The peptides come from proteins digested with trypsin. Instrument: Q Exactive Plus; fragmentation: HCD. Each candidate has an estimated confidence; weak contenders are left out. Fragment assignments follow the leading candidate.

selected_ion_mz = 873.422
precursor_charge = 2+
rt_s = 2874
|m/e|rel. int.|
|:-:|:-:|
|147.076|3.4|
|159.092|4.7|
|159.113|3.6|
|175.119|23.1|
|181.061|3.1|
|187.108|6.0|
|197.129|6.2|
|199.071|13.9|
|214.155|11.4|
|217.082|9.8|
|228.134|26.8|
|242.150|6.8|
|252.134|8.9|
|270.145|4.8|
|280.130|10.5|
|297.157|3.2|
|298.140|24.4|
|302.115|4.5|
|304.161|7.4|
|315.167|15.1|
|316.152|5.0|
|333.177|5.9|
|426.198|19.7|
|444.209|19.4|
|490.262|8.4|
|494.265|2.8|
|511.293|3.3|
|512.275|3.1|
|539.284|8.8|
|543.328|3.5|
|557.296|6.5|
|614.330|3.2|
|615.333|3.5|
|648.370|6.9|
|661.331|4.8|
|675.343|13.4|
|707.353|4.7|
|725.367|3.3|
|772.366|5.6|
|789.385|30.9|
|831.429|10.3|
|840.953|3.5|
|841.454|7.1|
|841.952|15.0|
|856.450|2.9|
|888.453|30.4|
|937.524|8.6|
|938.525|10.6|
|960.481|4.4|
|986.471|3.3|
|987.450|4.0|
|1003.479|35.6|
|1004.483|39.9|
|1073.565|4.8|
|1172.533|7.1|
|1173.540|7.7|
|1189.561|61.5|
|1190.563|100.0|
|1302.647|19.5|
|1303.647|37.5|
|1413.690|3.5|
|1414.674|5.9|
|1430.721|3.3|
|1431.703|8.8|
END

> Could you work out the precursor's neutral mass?
Mass (neutral) 1744.829 Da, computed as (m/z − 1.00728) × 2.

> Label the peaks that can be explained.
159.09 (imm. W); 159.11 (int SV-CO); 175.12 (y1+); 187.11 (int SV); 199.07 (b2-H2O+); 214.16 (int QI-CO); 217.08 (b2+); 228.13 (int VQ); 242.15 (int QI); 297.16 (int SVQ-H2O); 298.14 (b3-H2O+); 302.12 (int WD); 304.16 (y2+); 315.17 (int SVQ); 316.15 (b3+); 426.20 (b4-H2O+); 444.21 (b4+); 490.26 (y4+); 539.28 (b5-H2O+); 557.30 (b5+); 675.34 (y6+); 725.37 (b6-H2O+); 772.37 (y7-NH3+); 789.39 (y7+); 888.45 (y8+); 1003.48 (y9+); 1004.48 (y9+ M+1); 1172.53 (y10-NH3+); 1173.54 (y10-NH3+ M+1); 1189.56 (y10+); 1302.65 (y11+); 1413.69 (y12-NH3+)

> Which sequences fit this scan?
ESVQIWDVNGQSVER
Chance of being right: 99%
Next best: none

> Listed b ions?
b2, b3, b4 and b5.

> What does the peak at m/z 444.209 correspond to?
The ion observed at m/z 444.209 is b4+. It represents the first 4 residues (ESVQ), charge 1+.

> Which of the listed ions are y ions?
y1, y2, y4, y6, y7, y8, y9, y10 and y11.